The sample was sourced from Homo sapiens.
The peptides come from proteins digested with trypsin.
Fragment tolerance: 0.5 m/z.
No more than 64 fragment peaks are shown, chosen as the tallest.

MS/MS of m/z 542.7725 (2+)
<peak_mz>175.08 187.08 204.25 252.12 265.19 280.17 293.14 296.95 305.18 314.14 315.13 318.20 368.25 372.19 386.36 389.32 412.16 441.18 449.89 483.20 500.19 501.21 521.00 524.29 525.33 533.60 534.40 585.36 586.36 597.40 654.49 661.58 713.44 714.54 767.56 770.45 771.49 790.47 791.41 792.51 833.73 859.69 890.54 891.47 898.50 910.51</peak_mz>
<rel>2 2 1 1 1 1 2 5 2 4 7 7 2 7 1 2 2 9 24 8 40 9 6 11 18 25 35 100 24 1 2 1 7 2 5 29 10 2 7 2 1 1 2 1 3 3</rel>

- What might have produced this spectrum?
  DAQGQPGLE[Methyl]R
Confidence: 0.90
Other contenders: none in contention

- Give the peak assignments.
  175.08 y(1); 315.13 b(3); 318.20 y(2); 372.19 b(4); 449.89 y(8)^2; 483.20 b(5)-NH3; 500.19 b(5); 501.21 b(5) iso1; 533.60 precursor-H2O^2; 585.36 y(5); 586.36 y(5) iso1; 713.44 y(6); 714.54 y(6) iso1; 767.56 b(8); 770.45 y(7); 771.49 y(7) iso1; 898.50 y(8); 910.51 b(9)

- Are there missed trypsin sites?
  No.

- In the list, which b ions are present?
  b3, b4, b5, b8 and b9.

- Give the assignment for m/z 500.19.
  m/z 500.19 is b(5): the first 5 residues (DAQGQ), charge 1+.

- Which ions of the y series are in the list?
  y1, y2, y5, y6, y7 and y8.